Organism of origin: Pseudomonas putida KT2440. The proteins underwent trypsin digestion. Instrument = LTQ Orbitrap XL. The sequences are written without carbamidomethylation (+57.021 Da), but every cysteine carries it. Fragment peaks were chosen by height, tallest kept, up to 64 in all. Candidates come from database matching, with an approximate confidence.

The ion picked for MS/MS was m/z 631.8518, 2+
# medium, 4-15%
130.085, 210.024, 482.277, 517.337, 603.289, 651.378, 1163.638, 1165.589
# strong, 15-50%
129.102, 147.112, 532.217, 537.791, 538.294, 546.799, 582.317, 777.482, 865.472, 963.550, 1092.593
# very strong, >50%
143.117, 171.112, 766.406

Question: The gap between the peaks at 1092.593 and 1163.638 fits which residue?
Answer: They sit 71.045 apart, and that matches alanine (A) (residue mass 71.037).

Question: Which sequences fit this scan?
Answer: VAEGEFLKIEK
Reliability: 99%

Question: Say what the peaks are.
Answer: 129.102 y1-H2O, 130.085 y1-NH3, 143.117 a2, 147.112 y1, 171.112 b2, 482.277 y8^2, 517.337 y4, 537.791 y9-H2O^2, 538.294 y9-NH3^2, 546.799 y9^2, 582.317 y10^2, 777.482 y6, 963.550 y8, 1092.593 y9, 1163.638 y10

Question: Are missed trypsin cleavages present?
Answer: n = 1; after K8.